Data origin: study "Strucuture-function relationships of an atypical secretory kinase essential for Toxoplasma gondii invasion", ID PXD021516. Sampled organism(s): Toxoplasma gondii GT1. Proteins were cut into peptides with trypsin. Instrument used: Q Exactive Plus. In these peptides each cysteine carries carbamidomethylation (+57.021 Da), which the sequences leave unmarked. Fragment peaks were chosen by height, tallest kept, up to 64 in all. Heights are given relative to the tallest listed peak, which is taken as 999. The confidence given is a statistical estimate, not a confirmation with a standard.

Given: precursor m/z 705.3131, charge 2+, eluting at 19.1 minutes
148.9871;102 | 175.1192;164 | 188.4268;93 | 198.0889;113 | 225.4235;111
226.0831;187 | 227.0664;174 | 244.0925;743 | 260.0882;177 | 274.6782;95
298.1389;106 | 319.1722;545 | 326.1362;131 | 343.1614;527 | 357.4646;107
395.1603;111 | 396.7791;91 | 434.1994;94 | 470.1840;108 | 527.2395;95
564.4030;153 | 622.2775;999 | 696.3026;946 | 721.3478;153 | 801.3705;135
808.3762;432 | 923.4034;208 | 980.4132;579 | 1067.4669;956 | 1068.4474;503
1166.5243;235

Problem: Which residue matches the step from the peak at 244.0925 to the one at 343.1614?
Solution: Between the peaks lies a gap of 99.0689, matching valine (V), for which the residue mass is 99.0684.

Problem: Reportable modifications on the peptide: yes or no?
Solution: No.

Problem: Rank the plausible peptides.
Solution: QDVSGDSVSTDSGR, probability 0.99

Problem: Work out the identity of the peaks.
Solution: {"y1": 175.1192, "y3": 319.1722, "y4": 434.1994, "y6": 622.2775, "y7": 721.3478, "y8": 808.3762, "y9": 923.4034, "y11": 1067.4669, "y12": 1166.5243, "b2": 244.0925, "b3": 343.1614, "b2-H2O": 226.0831, "b2-NH3": 227.0664, "b3-NH3": 326.1362, "b5-NH3": 470.1840, "precursor-H2O++": 696.3026, "internal SGD": 260.0882}

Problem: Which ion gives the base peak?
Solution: The ion observed at m/z 622.2775 is y6. It represents the last 6 residues (STDSGR), charge 1+.

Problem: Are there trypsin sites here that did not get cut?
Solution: No missed sites.

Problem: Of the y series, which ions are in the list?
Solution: y1, y3, y4, y6, y7, y8, y9, y11 and y12.

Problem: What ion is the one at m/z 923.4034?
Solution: mz=923.4034; ion=y9; description=the last 9 residues (DSVSTDSGR), charge 1+